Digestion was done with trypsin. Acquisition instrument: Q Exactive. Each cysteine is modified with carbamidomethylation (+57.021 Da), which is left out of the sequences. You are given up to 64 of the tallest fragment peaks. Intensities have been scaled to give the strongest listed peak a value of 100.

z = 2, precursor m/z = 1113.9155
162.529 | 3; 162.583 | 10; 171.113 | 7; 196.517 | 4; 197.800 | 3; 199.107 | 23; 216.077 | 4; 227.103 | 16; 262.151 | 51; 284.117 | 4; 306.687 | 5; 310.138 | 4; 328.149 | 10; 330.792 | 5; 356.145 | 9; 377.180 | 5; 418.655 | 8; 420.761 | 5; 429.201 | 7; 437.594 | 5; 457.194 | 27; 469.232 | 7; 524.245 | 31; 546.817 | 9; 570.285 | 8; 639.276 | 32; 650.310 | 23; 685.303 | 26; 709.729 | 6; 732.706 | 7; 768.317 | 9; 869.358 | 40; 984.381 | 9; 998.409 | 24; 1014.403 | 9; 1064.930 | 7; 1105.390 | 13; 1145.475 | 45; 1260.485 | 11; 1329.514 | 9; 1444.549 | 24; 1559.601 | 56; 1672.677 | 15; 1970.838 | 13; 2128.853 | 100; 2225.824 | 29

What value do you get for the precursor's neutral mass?
2225.816 Da, calculated as (m/z − 1.00728) × 2.

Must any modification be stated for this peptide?
Yes. The peptide carries the following: phosphorylation on S8.

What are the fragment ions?
y13-H3PO4: 1559.601
y2: 262.151
y9: 1145.475
y7: 869.358
y5: 639.276
y4: 524.245
b4: 457.194
b6: 685.303
y12-H3PO4: 1444.549
y8: 998.409
b2: 199.107
int(PE): 227.103
y14-H3PO4: 1672.677
p-NH3++: 1105.390
y10: 1260.485
b3: 328.149
y17-H3PO4++: 1014.403
b9-H3PO4: 984.381
int(PEE): 356.145
y6: 768.317
y11-H3PO4: 1329.514
b5: 570.285
p-H3PO4++: 1064.930
a2: 171.113
a4: 429.201
int(PEEL): 469.232
y3: 377.180
b3-H2O: 310.138

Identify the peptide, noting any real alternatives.
TPEELDDS(+79.97)DFETEDFDSR (firm, 99%)

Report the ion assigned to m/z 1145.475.
mz=1145.475; ion=y9; description=the last 9 residues (FETEDFDSR), charge 1+

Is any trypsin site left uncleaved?
Zero.

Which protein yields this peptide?
Catenin alpha-1 (ctnna1, A0A6P6LAR9, Carassius auratus), residues 634 to 651; number of other genes with the same peptide: 1.

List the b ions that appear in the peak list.
b2, b3, b4, b5 and b6.